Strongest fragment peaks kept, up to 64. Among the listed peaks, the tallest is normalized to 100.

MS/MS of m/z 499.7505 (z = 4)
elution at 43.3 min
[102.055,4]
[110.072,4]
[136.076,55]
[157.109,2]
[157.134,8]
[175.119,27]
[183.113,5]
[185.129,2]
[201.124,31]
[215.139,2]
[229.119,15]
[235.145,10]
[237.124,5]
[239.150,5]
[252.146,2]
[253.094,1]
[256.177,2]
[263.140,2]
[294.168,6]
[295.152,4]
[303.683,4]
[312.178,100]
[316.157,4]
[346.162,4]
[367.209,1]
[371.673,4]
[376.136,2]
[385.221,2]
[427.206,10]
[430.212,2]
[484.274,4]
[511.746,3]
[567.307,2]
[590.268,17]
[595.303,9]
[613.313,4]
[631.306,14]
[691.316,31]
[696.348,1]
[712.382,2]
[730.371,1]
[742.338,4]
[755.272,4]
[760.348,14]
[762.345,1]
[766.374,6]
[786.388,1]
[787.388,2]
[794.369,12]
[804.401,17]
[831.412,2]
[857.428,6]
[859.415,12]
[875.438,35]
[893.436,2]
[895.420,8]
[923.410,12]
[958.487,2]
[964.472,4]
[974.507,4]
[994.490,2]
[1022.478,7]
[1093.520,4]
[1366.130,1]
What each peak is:
175.119	y1+
312.178	y2+
427.206	y3+
590.268	y4+
691.316	y5+
346.162	y5++
804.401	y6+
875.438	y7+
974.507	y8+
229.119	b2+
712.382	b6+
859.415	b7+
430.212	b7++
1022.478	b8+
511.746	b8++
157.109	y1-H2O+
294.168	y2-H2O+
295.152	y2-NH3+
786.388	y6-H2O+
857.428	y7-H2O+
958.487	b8-CH4SO+
201.124	a2+
994.490	a8+
157.134	int. AL-CO
185.129	int. AL
215.139	int. LT
235.145	int. YV-CO
253.094	int. DH
256.177	int. VR
263.140	int. YV
367.209	int. EVR-H2O
376.136	int. PMM(+15.99)
385.221	int. EVR
484.274	int. VRPM
102.055	immonium E
110.072	immonium H
136.076	immonium Y
Interpretation: VEVRPMM(+15.99)YVALTYDHR (prob. 90%) or VEVRPM(+15.99)MYVALTYDHR (prob. 5%)
Modifications: oxidation on M7; Explained intensity: 76%; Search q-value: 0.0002; Residues whose order the peaks leave open: V1-E2, V3-M6

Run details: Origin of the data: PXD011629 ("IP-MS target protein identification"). Experimental condition: material: SDS-PAGE gel band of immunoprecipitate; treatment: immunoprecipitation with monoclonal antibody; extract: antibody pull-down, in-gel digest. The digestion used trypsin. Peptides were fragmented with HCD.